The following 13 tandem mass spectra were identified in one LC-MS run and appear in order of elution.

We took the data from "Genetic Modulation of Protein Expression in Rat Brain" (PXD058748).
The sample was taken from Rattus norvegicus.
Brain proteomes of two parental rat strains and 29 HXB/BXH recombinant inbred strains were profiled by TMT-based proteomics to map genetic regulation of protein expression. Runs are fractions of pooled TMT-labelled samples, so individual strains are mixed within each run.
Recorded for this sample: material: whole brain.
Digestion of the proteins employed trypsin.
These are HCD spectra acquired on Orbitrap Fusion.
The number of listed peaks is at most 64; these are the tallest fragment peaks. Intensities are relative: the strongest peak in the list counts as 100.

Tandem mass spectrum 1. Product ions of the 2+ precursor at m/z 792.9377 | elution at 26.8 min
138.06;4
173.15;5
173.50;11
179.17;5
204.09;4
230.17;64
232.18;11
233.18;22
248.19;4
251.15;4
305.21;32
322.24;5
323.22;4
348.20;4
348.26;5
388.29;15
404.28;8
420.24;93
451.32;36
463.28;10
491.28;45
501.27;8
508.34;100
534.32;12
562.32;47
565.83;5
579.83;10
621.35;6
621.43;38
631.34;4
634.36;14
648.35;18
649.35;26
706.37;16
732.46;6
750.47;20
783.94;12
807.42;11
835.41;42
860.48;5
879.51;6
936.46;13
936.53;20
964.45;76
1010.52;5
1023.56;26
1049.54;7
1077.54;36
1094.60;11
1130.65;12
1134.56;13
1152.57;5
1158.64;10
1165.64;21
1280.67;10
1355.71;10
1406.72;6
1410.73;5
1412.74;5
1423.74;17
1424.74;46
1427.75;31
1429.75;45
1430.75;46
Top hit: [TMTpro]-DAASGEEIGK[TMTpro]
Conf.: 0.99
Elemental formula: C55[13C]14H115N13[15N]4O24
Calculated monoisotopic mass: 1583.8652 Da
Explained intensity: 62%
Cleavages seen: 9 of 9
Organism: Rattus norvegicus
Neutral mass: 1583.861 Da
Peak assignments:
ion	m/z
y2	508.34
b1	420.24
b7	964.45
b3	562.32
b2	491.28
b6	835.41
y3	621.43
b8	1077.54
y1	451.32
intact tag	305.21
y7	1023.56
b4	649.35
y9	1165.64
y6	936.53
y4	750.47
b5	706.37
b9	1134.56
a7	936.46
parent-H2O++	783.94
a3	534.32
a6	807.42
y8	1094.60
a2	463.28
a8	1049.54
y5	879.51
y4-H2O	732.46
a4	621.35
b4-H2O	631.34

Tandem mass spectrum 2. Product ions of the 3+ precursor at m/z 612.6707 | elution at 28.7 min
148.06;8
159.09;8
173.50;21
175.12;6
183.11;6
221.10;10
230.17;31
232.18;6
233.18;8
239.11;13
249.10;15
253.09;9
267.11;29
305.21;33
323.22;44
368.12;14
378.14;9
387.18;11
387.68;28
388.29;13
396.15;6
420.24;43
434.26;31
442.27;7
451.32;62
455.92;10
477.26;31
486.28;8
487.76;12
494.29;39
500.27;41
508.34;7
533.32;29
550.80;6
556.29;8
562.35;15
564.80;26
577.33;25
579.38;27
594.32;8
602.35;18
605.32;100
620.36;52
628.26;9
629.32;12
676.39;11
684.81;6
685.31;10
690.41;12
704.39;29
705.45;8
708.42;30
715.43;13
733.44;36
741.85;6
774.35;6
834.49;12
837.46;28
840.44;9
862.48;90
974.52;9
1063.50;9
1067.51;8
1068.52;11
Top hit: [TMTpro]-EVSLEHEEQK[TMTpro]
Conf.: 0.99
Elemental formula: C67[13C]14H132N16[15N]4O27
Calculated monoisotopic mass: 1834.9922 Da
Explained intensity: 52%
Cleavages seen: 9 of 9
Organism: Rattus norvegicus
Neutral mass: 1834.990 Da
Peak assignments:
ion	m/z
b5	862.48
y1	451.32
b3	620.36
b6++	500.27
b4	733.44
intact tag	305.21
b1	434.26
y3	708.42
int EH	267.11
b2	533.32
y4	837.46
y2	579.38
b7++	564.80
b3-H2O	602.35
y2-NH3	562.35
int EH-H2O	249.10
int EH-CO	239.11
b4-H2O	715.43
a5	834.49
y3-H2O	690.41
y5++	487.76
b8++	629.32
int EHE-H2O	378.14
y5	974.52
a4	705.45
int EHE	396.15

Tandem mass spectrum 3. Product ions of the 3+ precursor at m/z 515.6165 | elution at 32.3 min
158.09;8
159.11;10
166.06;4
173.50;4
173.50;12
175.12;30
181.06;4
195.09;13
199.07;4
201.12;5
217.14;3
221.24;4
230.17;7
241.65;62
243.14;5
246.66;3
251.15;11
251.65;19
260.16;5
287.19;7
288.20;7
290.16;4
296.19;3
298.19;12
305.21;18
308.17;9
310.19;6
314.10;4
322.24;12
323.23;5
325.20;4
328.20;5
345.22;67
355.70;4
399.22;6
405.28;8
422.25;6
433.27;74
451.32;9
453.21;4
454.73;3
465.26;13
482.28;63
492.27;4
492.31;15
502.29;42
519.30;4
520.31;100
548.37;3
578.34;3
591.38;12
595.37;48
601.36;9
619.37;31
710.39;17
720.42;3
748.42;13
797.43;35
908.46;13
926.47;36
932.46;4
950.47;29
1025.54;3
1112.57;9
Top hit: [TMTpro]-QSVESDIHGLR
Conf.: 0.99
Elemental formula: C59[13C]7H110N18[15N]2O22
Calculated monoisotopic mass: 1543.8279 Da
Explained intensity: 84%
Cleavages seen: 10 of 10
Organism: Rattus norvegicus
Neutral mass: 1543.828 Da
Peak assignments:
ion	m/z
b2	520.31
b1	433.27
y3	345.22
y4	482.28
y4++	241.65
y5	595.37
b2-H2O	502.29
y8	926.47
y7	797.43
b3	619.37
y1	175.12
b6	950.47
intact tag	305.21
y6	710.39
a2	492.31
y8-H2O	908.46
b4	748.42
int HG	195.09
y4-NH3	465.26
a3	591.38
y5++	298.19
int IH	251.15
y10	1112.57
b3-H2O	601.36
int IHG	308.17
y1-NH3	158.09
a1	405.28
y2	288.20
y7++	399.22
y3-NH3	328.20
int SDIH	453.21
b6-H2O	932.46
y6++	355.70
y5-NH3	578.34
y8-H2O++	454.73
a4	720.42
y9	1025.54

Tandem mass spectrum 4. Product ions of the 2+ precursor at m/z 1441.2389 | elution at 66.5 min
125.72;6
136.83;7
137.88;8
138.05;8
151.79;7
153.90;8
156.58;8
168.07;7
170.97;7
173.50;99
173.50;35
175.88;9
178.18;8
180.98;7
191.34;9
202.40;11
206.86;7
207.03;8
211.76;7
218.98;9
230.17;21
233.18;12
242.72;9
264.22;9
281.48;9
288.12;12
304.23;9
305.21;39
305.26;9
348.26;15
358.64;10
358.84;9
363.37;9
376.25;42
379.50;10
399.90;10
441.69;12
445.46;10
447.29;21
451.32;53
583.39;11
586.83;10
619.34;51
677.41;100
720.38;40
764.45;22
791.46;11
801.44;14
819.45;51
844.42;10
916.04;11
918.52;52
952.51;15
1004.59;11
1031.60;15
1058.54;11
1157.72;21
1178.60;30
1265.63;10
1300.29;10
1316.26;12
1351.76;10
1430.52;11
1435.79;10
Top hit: [TMTpro]-AAGDTVVIENNDISPEMGSPEK[TMTpro]
Conf.: 0.99
Elemental formula: C110[13C]14H203N27[15N]4O44S
Calculated monoisotopic mass: 2880.4672 Da
Explained intensity: 50%
Cleavages seen: 13 of 21
Organism: Rattus norvegicus
Neutral mass: 2880.463 Da
Peak assignments:
ion	m/z
y3	677.41
y1	451.32
b7	918.52
b4	619.34
b6	819.45
b1	376.25
b5	720.38
intact tag	305.21
y8	1178.60
y4	764.45
b2	447.29
y6	952.51
b8	1031.60
a1	348.26
b6-H2O	801.44
a6	791.46
y9	1265.63

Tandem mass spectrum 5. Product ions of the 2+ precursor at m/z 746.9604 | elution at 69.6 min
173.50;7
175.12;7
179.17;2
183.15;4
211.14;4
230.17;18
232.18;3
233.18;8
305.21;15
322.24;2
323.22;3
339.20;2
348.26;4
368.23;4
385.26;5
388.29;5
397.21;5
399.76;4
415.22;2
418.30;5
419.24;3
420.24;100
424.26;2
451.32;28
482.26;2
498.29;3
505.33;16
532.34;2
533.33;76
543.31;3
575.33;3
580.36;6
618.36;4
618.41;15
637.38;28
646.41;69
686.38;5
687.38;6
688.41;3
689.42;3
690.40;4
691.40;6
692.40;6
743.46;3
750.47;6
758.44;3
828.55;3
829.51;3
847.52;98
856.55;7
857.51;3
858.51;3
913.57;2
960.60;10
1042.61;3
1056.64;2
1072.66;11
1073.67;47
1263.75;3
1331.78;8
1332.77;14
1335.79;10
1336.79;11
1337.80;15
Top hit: [TMTpro]-DIIPLGEK[TMTpro]
Conf.: 0.90
Elemental formula: C56[13C]14H119N11[15N]4O19
Calculated monoisotopic mass: 1491.9158 Da
Explained intensity: 66%
Cleavages seen: 7 of 7
Organism: Rattus norvegicus
Neutral mass: 1491.906 Da
Peak assignments:
ion	m/z
b1	420.24
y5	847.52
b2	533.33
b3	646.41
y3	637.38
y1	451.32
a2	505.33
a3	618.41
intact tag	305.21
y6	960.60
b5	856.55
y4	750.47
y2	580.36
int PLGE	397.21
int IP-CO	183.15
int IP	211.14
b7	1042.61
b4	743.46
y5-H2O	829.51
a5	828.55
y5++	424.26
b6	913.57
Apparently also in the isolation window: [TMTpro]-DPLQVHLPLR (2+), giving y1 175.12, y3 385.26, b4 758.44, b5 857.51, y9 1072.66

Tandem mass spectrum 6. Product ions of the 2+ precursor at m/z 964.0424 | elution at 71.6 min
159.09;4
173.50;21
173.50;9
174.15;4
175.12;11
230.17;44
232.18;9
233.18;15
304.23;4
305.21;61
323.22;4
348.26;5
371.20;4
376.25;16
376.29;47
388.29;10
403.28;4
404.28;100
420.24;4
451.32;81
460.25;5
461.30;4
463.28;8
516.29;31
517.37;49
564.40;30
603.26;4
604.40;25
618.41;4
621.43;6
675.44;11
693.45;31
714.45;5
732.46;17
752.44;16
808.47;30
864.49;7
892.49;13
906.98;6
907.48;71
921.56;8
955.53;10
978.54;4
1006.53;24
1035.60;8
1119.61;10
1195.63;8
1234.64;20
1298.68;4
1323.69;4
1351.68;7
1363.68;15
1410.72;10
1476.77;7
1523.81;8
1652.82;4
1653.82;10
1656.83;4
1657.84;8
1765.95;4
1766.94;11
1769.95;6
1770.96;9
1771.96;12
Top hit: [TMTpro]-VLSQC[Carbamidomethyl]NIDELK[TMTpro]
Conf.: 0.99
Elemental formula: C71[13C]14H145N17[15N]4O26S
Calculated monoisotopic mass: 1926.0741 Da
Explained intensity: 62%
Cleavages seen: 10 of 10
Organism: Rattus norvegicus
Neutral mass: 1926.070 Da
Peak assignments:
ion	m/z
b1	404.28
y1	451.32
intact tag	305.21
b2	517.37
a1	376.29
y3	693.45
y2	564.40
y4	808.47
b3	604.40
b6	1006.53
b8	1234.64
b4	732.46
b9	1363.68
b5	892.49
y3-H2O	675.44
b7	1119.61
y9	1410.72
parent-NH3++	955.53
y6	1035.60
y10	1523.81
y5	921.56
y7	1195.63
a5	864.49
b10	1476.77
b4-H2O	714.45
y8	1323.69
a6	978.54

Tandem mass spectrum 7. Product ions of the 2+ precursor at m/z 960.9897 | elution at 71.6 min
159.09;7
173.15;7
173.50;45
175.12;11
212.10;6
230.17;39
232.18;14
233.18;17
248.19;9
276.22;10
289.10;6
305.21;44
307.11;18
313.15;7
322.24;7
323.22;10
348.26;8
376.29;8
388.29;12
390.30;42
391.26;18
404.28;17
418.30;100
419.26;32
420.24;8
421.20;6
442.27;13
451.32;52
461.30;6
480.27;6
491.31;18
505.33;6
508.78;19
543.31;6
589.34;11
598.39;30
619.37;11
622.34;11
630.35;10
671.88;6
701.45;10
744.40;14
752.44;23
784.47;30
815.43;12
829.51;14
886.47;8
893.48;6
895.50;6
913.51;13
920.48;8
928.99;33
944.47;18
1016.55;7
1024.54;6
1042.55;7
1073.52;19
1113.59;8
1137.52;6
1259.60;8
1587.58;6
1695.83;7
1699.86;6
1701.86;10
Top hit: [TMTpro]-NM[Oxidation]QNAEEWFK[TMTpro]
Conf.: 0.99
Elemental formula: C73[13C]14H131N17[15N]4O25S
Calculated monoisotopic mass: 1919.9697 Da
Explained intensity: 37%
Cleavages seen: 7 of 9
Organism: Rattus norvegicus
Neutral mass: 1919.965 Da
Peak assignments:
ion	m/z
y1	451.32
intact tag	305.21
parent-CH4SO++	928.99
b1	419.26
y3	784.47
y2	598.39
b7-CH4SO	1073.52
b6-CH4SO	944.47
a1	391.26
b4-CH4SO	744.40
y4	913.51
b5-CH4SO	815.43
b3-CH4SO	630.35
b8-CH4SO	1259.60
y6	1113.59
y5	1042.55
imm(W)	159.09
b7	1137.52
y4-H2O	895.50
y5-H2O	1024.54

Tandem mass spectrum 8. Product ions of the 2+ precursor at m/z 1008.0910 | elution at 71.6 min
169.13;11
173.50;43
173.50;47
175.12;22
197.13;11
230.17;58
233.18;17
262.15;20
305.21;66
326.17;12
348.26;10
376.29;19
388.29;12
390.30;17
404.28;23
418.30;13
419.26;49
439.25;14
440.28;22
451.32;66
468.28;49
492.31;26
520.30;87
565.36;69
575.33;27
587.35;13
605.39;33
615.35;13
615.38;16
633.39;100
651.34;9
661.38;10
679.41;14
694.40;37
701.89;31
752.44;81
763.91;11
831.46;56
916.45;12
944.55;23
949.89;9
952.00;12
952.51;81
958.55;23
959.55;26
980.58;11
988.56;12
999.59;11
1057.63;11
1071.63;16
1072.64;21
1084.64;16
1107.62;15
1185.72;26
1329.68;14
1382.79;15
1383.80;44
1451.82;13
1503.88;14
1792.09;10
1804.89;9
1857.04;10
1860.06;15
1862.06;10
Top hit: [TMTpro]-NTLPVELLHENK[TMTpro]
Conf.: 0.99
Elemental formula: C78[13C]14H153N19[15N]4O26
Calculated monoisotopic mass: 2014.1708 Da
Explained intensity: 45%
Cleavages seen: 9 of 11
Organism: Rattus norvegicus
Neutral mass: 2014.167 Da
Peak assignments:
ion	m/z
b3	633.39
b2	520.30
y2	565.36
y1	451.32
intact tag	305.21
y4	831.46
b1	419.26
y3	694.40
a3	605.39
b6 isotope	959.55
a2	492.31
b6	958.55
y5	944.55
b7 isotope	1072.64
b7	1071.63
b3-H2O	615.38
y9	1382.79
int LPVE	439.25
int PVE	326.17
y6	1057.63

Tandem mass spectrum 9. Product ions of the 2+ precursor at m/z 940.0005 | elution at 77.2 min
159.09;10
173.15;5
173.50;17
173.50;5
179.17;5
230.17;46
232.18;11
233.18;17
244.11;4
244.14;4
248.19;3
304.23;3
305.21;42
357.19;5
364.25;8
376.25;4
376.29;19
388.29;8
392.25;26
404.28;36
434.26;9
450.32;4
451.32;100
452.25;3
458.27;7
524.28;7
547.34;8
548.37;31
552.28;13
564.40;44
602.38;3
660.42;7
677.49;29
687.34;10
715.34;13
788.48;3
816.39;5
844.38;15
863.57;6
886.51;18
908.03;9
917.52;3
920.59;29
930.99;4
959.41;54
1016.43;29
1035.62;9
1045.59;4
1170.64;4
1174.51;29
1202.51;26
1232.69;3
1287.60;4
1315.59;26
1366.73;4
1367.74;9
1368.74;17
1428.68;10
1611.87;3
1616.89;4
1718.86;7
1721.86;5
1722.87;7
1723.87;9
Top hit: [TMTpro]-SC[Carbamidomethyl]YEDGWLIK[TMTpro]
Conf.: 0.99
Elemental formula: C73[13C]14H133N15[15N]4O24S
Calculated monoisotopic mass: 1877.9843 Da
Explained intensity: 60%
Cleavages seen: 9 of 9
Neutral mass: 1877.986 Da
Peak assignments:
ion	m/z
y1	451.32
b5	959.41
y2	564.40
intact tag	305.21
b6	1016.43
y5	920.59
a7	1174.51
y3	677.49
b7	1202.51
b8	1315.59
b1	392.25
b4	844.38
b2	552.28
b3	715.34
a3	687.34
b9	1428.68
imm(W)	159.09
y6	1035.62
a1	364.25
a2	524.28
y4	863.57
a4	816.39
int GWL	357.19
int GW	244.11
a8	1287.60
parent-H2O++	930.99

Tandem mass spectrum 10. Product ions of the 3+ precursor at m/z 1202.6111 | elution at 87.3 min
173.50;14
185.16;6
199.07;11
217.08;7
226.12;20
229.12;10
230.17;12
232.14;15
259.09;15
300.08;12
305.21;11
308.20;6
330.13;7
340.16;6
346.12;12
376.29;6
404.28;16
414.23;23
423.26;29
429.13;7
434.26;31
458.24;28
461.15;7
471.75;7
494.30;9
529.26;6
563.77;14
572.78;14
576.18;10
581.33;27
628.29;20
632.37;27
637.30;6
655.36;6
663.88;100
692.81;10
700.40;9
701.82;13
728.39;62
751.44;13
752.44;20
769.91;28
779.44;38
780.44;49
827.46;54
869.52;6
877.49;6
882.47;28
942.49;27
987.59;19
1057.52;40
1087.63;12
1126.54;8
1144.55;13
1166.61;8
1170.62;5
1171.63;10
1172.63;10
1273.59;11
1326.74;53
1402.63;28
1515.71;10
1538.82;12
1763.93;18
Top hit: [TMTpro]-EFFVDDSEEIVEVPQPDPNQPK[TMTpro]PEGR
Conf.: 0.99
Elemental formula: C148[13C]14H247N35[15N]4O53
Calculated monoisotopic mass: 3604.8183 Da
Explained intensity: 64%
Cleavages seen: 16 of 25
Organism: Rattus norvegicus
Neutral mass: 3604.811 Da
Peak assignments:
ion	m/z
y9++	663.88
b3	728.39
b4	827.46
y9	1326.74
b6	1057.52
b1	434.26
b9	1402.63
y11++	769.91
y13++	882.47
y4	458.24
b2	581.33
b5	942.49
int PQ	226.12
y6	987.59
y13	1763.93
y2	232.14
int EE	259.09
b7	1144.55
y11	1538.82
int SEE	346.12
intact tag	305.21
int SE-H2O	199.07
b8	1273.59
int VE	229.12
b10	1515.71
y6++	494.30
a3	700.40
b7-H2O	1126.54
int SE	217.08
int VDD	330.13
int DSEE	461.15
y9-NH3++	655.36
int PNQ	340.16
int PNQPK[TMTpro]	869.52

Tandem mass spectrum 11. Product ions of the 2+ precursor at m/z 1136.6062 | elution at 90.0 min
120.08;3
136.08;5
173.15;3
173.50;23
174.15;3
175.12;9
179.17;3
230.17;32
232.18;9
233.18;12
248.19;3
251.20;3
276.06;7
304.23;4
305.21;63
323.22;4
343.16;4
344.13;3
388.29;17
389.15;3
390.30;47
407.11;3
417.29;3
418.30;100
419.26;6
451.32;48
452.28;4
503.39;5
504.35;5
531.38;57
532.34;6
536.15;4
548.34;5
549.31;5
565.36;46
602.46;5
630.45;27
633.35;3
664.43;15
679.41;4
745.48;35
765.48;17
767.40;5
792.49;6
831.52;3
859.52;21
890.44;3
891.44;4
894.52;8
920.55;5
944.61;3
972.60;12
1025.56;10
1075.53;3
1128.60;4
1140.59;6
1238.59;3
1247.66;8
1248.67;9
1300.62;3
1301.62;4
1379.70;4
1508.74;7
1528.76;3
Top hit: [TMTpro]-ILVDNLC[Carbamidomethyl]DMETVNK[TMTpro]
Conf.: 0.99
Elemental formula: C85[13C]14H168N20[15N]4O31S2
Calculated monoisotopic mass: 2271.2100 Da
Explained intensity: 73%
Cleavages seen: 13 of 13
Organism: Rattus norvegicus
Neutral mass: 2271.198 Da
Peak assignments:
ion	m/z
b1	418.30
intact tag	305.21
b2	531.38
y1	451.32
a1	390.30
y2	565.36
b4	745.48
b3	630.45
b5	859.52
y4	765.48
y3	664.43
b6	972.60
y6	1025.56
b8 isotope	1248.67
y5	894.52
b8	1247.66
int C[Carbamidomethyl]D	276.06
y7	1140.59
a2	503.39
y2-NH3	548.34
a3	602.46
y8 isotope	1301.62
int C[Carbamidomethyl]DME	536.15
int DNL	343.16
int LC[Carbamidomethyl]D	389.15
y8	1300.62
a6	944.61
a5	831.52
int C[Carbamidomethyl]DM	407.11

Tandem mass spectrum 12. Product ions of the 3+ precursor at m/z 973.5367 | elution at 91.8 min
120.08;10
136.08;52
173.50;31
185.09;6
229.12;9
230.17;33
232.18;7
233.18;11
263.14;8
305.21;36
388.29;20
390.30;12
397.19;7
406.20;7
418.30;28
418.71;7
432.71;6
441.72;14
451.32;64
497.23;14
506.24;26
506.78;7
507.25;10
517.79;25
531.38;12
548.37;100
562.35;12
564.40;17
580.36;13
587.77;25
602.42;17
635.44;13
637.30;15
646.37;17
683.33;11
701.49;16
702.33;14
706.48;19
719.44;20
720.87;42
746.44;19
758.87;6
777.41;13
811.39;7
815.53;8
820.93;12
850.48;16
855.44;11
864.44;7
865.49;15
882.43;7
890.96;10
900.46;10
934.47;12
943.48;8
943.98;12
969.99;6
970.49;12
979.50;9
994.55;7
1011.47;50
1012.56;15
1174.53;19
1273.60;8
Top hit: [TMTpro]-ILAVNSVGLEDVM[Oxidation]HEDAVAALK[TMTpro]
Conf.: 0.90
Elemental formula: C116[13C]14H218N28[15N]4O40S
Calculated monoisotopic mass: 2917.6080 Da
Explained intensity: 22%
Cleavages seen: 9 of 21
Organism: Rattus norvegicus
Neutral mass: 2917.588 Da
Peak assignments:
ion	m/z
y1	451.32
intact tag	305.21
b1	418.30
y4	706.48
b3	602.42
y2	564.40
b4	701.49
y3	635.44
a1	390.30
b2	531.38
b5	815.53

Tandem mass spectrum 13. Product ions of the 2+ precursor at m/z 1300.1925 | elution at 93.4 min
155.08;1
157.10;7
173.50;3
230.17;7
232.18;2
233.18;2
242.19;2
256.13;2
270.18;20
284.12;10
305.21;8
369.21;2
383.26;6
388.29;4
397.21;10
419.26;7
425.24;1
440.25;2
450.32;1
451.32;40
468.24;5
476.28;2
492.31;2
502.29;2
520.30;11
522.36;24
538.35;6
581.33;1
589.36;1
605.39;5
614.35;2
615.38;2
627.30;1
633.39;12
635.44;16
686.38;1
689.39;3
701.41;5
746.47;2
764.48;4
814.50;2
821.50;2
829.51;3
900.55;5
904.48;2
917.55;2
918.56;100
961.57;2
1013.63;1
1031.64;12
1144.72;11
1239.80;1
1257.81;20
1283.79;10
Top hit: [TMTpro]-NTLPVLDSDESYFLYSK[TMTpro]
Conf.: 0.99
Elemental formula: C107[13C]14H185N21[15N]4O37
Calculated monoisotopic mass: 2598.3714 Da
Explained intensity: 26%
Cleavages seen: 9 of 16
Neutral mass: 2598.370 Da
Peak assignments:
ion	m/z
y1	451.32
b3	633.39
b2	520.30
intact tag	305.21
b1	419.26
y2	538.35
a3	605.39
y3	701.41
b5	829.51
a2	492.31
b3-H2O	615.38
y4	814.50
b2-H2O	502.29
y5	961.57
int PVLD	425.24
int PVLDSD	627.30